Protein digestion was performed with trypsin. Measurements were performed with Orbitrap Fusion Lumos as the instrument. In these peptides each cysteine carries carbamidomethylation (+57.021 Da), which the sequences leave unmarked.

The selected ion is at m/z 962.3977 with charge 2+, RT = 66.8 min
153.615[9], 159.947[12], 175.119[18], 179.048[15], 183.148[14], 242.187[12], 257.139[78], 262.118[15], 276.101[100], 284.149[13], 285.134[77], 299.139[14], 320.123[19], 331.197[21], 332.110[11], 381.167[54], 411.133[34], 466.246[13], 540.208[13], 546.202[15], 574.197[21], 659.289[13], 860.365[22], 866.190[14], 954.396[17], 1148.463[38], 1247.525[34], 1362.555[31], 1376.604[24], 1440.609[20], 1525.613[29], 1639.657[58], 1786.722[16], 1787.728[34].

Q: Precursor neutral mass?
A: Take the m/z, subtract 1.00728, multiply what remains by 2, and you get 1922.781 Da.

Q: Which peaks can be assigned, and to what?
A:
y_1 175.119
a_2 257.139
internal-FN 262.118
b_2 285.134
b_3-H2O 381.167
y_4 466.246
internal-FNYD 540.208
y_7 860.365
y_9 1148.463
y_10 1247.525
y_11 1362.555
y_12 1525.613
y_13 1639.657
y_14 1786.722
y_14 13C 1787.728

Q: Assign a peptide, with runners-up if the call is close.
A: HFNYDVCQSCFFSGR [99%]

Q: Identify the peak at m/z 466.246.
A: For m/z 466.246, the assignment is y_4: the last 4 residues (FSGR), charge 1+.

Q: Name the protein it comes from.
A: Utrophin (UTRN, P46939), residues 3088 to 3102.

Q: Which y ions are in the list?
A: y1, y4, y7, y9, y10, y11, y12, y13 and y14.

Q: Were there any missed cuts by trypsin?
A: Count: 0.